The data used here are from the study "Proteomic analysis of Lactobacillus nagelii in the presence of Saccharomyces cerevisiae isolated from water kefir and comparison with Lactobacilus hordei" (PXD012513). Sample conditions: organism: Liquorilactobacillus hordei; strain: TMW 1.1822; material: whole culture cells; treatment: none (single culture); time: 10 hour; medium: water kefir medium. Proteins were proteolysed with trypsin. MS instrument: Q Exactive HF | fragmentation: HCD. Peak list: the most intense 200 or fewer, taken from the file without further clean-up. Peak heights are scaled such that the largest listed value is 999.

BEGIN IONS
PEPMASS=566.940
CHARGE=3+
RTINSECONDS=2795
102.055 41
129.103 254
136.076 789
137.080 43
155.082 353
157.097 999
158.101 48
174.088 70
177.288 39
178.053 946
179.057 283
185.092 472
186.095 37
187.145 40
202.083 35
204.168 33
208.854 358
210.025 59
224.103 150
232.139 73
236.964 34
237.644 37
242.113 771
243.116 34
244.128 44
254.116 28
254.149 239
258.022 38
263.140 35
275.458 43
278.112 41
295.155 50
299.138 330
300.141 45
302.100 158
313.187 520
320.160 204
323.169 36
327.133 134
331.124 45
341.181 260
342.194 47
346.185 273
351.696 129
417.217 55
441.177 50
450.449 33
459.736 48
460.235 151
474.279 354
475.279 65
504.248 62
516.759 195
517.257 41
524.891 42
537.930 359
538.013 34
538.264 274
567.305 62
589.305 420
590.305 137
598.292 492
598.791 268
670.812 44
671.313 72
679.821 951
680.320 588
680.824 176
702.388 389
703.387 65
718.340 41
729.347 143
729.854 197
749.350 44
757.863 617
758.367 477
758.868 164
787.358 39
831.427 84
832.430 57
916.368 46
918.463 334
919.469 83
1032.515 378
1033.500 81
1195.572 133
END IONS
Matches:
1. SPGVYYNSELDKNGR (0.99)
Modifications: none | Explained intensity: 83% | Observed mass: 1697.798 Da | Residues whose order the peaks leave open: G14-R15
Matched peaks: immonium E (102.055); immonium Y (136.076); immonium Y isotope (137.080); internal-PG (155.082); a2 (157.097); a2 isotope (158.101); internal-NS-CO (174.088); b2 (185.092); b2 isotope (186.095); internal-NS (202.083); b3-H2O (224.103); y2 (232.139); y4++ (237.644); b3 (242.113); b3 isotope (243.116); internal-DK (244.128); internal-PGV (254.149); internal-VY (263.140); internal-YN (278.112); y5++ (295.155); internal-YY-CO (299.138); internal-YY-CO isotope (300.141); a4 (313.187); internal-GVY (320.160); b4-H2O (323.169); internal-YY (327.133); internal-NSE (331.124); b4 (341.181); y3 (346.185); y6++ (351.696); internal-YYN (441.177); y8++ (459.736); y4 (474.279); y4 isotope (475.279); b5 (504.248); y9++ (516.759); y9++ isotope (517.257); y14+++ (537.930); y14+++ isotope (538.264); y5 (589.305); y5 isotope (590.305); y10++ (598.292); y10++ isotope (598.791); y11-H2O++ (670.812); y11-NH3++ (671.313); y11++ (679.821); y11++ isotope (680.320); y11++ 2nd isotope (680.824); y6 (702.388); y6 isotope (703.387); y12++ (729.347); y12++ isotope (729.854); y13-NH3++ (749.350); y13++ (757.863); y13++ isotope (758.367); y13++ 2nd isotope (758.868); y7 (831.427); y7 isotope (832.430); y8 (918.463); y8 isotope (919.469); y9 (1032.515); y10 (1195.572)